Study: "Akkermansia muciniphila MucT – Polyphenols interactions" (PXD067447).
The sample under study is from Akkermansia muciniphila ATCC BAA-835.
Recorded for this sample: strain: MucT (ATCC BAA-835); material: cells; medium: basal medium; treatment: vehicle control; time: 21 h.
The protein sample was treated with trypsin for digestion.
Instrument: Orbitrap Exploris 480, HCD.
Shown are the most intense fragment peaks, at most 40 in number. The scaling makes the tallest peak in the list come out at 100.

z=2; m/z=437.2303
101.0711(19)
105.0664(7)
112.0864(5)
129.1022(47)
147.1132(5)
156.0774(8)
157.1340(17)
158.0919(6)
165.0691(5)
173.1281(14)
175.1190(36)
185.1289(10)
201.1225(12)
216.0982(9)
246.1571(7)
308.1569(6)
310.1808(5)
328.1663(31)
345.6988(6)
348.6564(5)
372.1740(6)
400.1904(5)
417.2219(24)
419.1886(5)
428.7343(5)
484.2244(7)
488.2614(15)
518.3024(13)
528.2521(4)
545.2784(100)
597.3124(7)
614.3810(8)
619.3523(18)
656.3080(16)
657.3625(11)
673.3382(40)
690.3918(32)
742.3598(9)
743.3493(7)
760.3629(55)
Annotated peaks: 175.1190 is y(1) | 246.1571 is y(2) | 417.2219 is y(4) | 488.2614 is y(5) | 545.2784 is y(6) | 673.3382 is y(7) | 760.3629 is y(8) | 201.1225 is b(2) | 158.0919 is y(1)-17 | 400.1904 is y(4)-17 | 528.2521 is y(6)-17 | 656.3080 is y(7)-17 | 742.3598 is y(8)-18 | 743.3493 is y(8)-17 | 372.1740 is y(8)-17^2 | 173.1281 is a(2) | 216.0982 is int. SQ | 101.0711 is immonium Q | 112.0864 is immonium R-17
Likeliest peptide: ISQGAGNAR
Chance of being right: 99%
Close rivals: none close
PTMs: none
Formula: C34H60N14O13
Mass error: -0.4 ppm
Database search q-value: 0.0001
From protein: DNA mismatch repair protein MutS (mutS, B2UMX9)
Position in protein: 338-346
Observed mass: 872.446 Da
Residues whose order the peaks leave open: G6-N7